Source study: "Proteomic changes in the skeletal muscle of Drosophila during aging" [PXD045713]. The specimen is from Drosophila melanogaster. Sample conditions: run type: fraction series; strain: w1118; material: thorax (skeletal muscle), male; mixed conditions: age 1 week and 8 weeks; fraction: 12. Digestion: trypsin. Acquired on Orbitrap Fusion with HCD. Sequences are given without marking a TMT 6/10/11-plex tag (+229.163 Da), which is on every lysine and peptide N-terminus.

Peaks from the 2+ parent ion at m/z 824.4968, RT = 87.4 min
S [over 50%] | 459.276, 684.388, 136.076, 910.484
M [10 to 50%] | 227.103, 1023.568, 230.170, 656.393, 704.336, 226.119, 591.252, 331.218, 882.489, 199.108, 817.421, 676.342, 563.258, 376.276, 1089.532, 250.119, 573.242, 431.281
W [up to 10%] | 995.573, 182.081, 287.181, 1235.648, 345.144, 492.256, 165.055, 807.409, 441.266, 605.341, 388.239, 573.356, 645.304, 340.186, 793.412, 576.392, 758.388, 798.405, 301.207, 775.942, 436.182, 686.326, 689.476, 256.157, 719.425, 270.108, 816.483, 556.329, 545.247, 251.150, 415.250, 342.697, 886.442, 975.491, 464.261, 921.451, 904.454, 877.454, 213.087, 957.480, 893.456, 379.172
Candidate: ASPLFALSQQK
Posterior probability: 0.90
Alternatives: n/a
Mods: only the fixed ones
Calculated mass: 1646.9761 Da
Order not shown by the fragments: P3-A6, S8-Q10
Ions assigned:
- y1, 376.276
- y4, 719.425
- b1, 301.207
- b2, 388.239
- b6, 816.483
- whole tag, 230.170